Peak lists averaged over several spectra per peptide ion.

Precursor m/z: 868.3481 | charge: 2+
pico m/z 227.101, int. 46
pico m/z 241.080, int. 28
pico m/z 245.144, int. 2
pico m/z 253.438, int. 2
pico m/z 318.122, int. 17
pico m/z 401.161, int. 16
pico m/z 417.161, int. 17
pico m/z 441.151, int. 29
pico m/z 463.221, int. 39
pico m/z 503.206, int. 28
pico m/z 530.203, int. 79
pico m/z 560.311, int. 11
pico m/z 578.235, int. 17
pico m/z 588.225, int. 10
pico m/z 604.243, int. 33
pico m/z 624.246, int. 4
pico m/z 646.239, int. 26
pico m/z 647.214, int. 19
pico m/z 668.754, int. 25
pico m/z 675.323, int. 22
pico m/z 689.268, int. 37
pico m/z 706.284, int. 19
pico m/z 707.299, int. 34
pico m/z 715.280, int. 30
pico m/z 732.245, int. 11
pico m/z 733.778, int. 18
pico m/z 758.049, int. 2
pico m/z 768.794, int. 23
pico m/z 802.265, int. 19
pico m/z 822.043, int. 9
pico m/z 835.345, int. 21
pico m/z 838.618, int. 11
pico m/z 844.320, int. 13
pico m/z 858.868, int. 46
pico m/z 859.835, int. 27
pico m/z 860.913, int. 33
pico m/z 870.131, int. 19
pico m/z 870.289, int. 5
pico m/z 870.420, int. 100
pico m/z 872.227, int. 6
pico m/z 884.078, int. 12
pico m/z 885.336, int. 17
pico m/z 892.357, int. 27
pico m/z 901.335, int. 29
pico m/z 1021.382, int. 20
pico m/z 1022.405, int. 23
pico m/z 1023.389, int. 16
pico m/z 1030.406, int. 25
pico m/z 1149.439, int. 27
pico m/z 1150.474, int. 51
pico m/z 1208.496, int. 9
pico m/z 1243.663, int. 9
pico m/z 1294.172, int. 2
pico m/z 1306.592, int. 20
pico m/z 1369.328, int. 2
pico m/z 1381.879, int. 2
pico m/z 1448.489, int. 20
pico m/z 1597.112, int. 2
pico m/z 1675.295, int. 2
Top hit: AEAEEGGAEGEQDGDGSK
Match probability: 99%
Formula: C66H102N20O35
Theoretical neutral mass: 1734.6816 Da
Backbone bonds with an ion: 9 of 17
Ion assignments:
- 530.20: b5
- 463.22: y5
- 689.27: y7-17
- 715.28: b8
- 901.34: b10
- 892.36: y9
- 1149.44: y12
- 859.84: prec-17^2
- 1030.41: b11
- 835.35: y8
- 1021.38: y10
- 706.28: y7
- 578.24: y6
- 401.16: b4
- 844.32: b9

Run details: Sampled organism(s): Zea mays. Fragmentation technique: CID.